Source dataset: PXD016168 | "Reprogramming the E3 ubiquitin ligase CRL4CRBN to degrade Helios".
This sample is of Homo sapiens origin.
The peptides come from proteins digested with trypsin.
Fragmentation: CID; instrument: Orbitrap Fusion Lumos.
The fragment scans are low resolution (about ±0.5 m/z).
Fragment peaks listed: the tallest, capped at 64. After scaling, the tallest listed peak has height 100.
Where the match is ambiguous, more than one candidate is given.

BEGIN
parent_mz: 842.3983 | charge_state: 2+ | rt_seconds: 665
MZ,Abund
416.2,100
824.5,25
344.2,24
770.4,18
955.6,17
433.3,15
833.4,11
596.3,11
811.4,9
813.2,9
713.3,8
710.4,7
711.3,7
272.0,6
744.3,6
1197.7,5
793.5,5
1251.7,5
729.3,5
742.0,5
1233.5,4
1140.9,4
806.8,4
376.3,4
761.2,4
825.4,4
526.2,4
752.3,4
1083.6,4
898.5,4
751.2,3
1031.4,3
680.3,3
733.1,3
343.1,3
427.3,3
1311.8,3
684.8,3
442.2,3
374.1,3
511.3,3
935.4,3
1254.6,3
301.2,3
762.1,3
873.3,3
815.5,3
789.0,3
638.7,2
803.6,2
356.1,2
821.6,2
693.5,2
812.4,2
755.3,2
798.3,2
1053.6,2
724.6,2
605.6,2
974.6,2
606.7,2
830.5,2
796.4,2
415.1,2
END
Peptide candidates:
* GSGGGGGGGGQGSTNYGK[TMT6plex], very high
Formula: C64[13C]4H107N22[15N]O27
Error: +0.5 ppm
Share of listed intensity explained: 60%
Backbone bonds with an ion: 14 of 17
Species: Homo sapiens
Measured neutral mass: 1682.782 Da
Peaks accounted for:
y(1) 376.3
y(2)-NH3 416.2
y(2) 433.3
b(9)-H2O 526.2
y(3) 596.3
y(4) 710.4
y(14) 2+ 713.3
b(11) 729.3
y(15) 2+ 742.0
y(16) 2+ 770.4
y(5)-H2O 793.5
y(5) 811.4
y(5) isotope 812.4
parent-H2O 2+ 833.4
b(13) 873.3
y(6) 898.5
y(7) 955.6
b(14) 974.6
y(8) 1083.6
y(10) 1197.7
b(16)-H2O 1233.5
b(16) 1251.7
y(11) 1254.6
y(12) 1311.8